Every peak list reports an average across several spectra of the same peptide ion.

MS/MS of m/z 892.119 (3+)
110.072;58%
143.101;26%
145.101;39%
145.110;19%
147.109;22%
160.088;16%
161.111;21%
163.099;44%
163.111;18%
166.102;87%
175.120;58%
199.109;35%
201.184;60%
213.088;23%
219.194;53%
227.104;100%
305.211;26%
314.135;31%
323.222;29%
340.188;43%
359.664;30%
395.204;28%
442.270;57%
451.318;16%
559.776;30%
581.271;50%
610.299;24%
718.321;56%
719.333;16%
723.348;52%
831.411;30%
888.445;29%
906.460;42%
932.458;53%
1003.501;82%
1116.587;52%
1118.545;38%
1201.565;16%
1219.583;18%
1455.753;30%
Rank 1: (itraq8)-HFESTPDTPEIIATIHGEGYR (prob. 99%)
Monoisotopic mass: 2673.3341 Da | Cleavages seen: 13 of 20 | Organism: Escherichia coli | Order not fixed by the main ion series: F2-T5, P9-E10, I12-A13, G17-E18, G19-Y20
Peak labels: 175.120 [y1] | 395.204 [y3] | 581.271 [y5] | 718.321 [y6] | 359.664 [y6(2+)] | 831.411 [y7] | 932.458 [y8] | 1116.587 [y10] | 1455.753 [y13] | 442.270 [b1] | 906.460 [b5] | 1003.501 [b6] | 1118.545 [b7] | 559.776 [b7(2+)] | 1219.583 [b8] | 610.299 [b8(2+)] | 723.348 [b10(2+)] | 888.445 [b5-H2O] | 1201.565 [b8-H2O] | 199.109 [TP internal] | 213.088 [PD internal] | 227.104 [PE internal] | 314.135 [TPD internal] | 340.188 [PEI internal] | 110.072 [imm H] | 305.211 [cleaved tag] | 719.333 [y6 M+1]

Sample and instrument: Organism of origin: Escherichia coli. Fragmentation was done with HCD.